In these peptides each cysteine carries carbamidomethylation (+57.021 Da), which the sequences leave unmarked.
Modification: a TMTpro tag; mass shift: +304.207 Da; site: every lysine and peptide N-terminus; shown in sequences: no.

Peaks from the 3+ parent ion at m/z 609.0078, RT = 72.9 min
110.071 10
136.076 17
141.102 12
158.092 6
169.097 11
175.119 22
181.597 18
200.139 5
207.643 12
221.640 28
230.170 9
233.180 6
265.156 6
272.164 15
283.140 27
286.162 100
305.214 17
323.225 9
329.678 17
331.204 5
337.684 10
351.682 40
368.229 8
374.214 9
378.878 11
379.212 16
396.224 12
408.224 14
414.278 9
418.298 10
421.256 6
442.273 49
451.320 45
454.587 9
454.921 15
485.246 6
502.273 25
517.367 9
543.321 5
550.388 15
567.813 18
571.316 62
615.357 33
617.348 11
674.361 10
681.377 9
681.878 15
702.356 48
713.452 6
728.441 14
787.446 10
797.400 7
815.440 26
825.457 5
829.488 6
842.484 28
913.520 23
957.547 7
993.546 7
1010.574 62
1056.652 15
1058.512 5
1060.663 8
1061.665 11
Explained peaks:
- 110.071: immonium H
- 141.102: int PA-CO
- 158.092: y1-NH3+
- 169.097: int PA
- 175.119: y1+
- 221.640: b1++
- 283.140: int PAN
- 286.162: b2++
- 305.214: whole tag
- 351.682: b3++
- 374.214: y3+
- 396.224: int LPAN
- 408.224: b4++
- 414.278: a1+
- 442.273: b1+
- 485.246: y4-NH3+
- 502.273: y4+
- 543.321: a2+
- 571.316: b2+
- 615.357: y5+
- 674.361: a3+
- 702.356: b3+
- 728.441: y6+
- 787.446: a4+
- 815.440: b4+
- 825.457: y7-NH3+
- 842.484: y7+
- 913.520: y8+
- 993.546: y9-NH3+
- 1010.574: y9+
Top hit: HEMLPANLIQAQR, almost certain
Formula: C73[13C]7H134N22[15N]2O22S | Calculated monoisotopic mass: 1824.0001 Da | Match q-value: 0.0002 | Species: Mus musculus | Neutral mass: 1824.002 Da

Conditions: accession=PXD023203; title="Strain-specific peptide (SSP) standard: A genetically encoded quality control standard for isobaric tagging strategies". Biological source: Mus musculus. A TMTpro 16-plex reference sample built from liver proteomes of eight genetically divergent mouse strains serves as a standard to measure reporter-ion interference, using peptides carrying strain-specific missense variants. The same mixed standard was injected in triplicate with three acquisition methods (high-resolution MS2, SPS-MS3, real-time-search MS3), each with and without FAIMS ion mobility. Enzymatic digestion was performed using trypsin. Acquisition details: instrument Orbitrap Eclipse, fragmentation HCD.